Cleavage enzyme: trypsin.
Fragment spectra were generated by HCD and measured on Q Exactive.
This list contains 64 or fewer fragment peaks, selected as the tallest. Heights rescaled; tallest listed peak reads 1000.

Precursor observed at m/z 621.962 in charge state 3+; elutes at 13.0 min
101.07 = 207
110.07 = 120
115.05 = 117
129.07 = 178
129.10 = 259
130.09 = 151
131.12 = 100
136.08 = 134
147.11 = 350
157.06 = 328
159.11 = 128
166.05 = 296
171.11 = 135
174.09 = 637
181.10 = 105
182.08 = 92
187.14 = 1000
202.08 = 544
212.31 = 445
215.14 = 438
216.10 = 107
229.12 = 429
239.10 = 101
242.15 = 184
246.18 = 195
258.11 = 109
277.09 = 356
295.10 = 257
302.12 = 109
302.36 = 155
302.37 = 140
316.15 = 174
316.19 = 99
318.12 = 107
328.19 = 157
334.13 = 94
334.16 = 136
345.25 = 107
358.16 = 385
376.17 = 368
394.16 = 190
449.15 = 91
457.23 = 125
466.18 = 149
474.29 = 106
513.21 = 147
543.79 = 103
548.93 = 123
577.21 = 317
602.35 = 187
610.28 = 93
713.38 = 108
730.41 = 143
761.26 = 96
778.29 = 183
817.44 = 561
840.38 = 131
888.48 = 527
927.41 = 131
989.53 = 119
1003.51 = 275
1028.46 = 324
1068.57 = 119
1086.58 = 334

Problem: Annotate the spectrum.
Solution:
  147.11 y1
  246.18 y2
  345.25 y3
  474.29 y4
  602.35 y5
  730.41 y6
  817.44 y7
  888.48 y8
  989.53 y9
  1086.58 y10
  543.79 y10^2
  202.08 b2
  778.29 b7
  129.10 y1-H2O
  130.09 y1-NH3
  713.38 y6-NH3
  1068.57 y10-H2O
  761.26 b7-NH3
  174.09 a2
  302.12 int(PGM(+15.99))
  328.19 int(EVV)
  449.15 int(PGM(+15.99)M(+15.99))
  577.21 int(PGM(+15.99)M(+15.99)Q)
  101.07 Q immonium

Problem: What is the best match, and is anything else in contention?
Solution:
  NSPGM(+15.99)M(+15.99)QPTASQQEVVK	fairly confident, 95%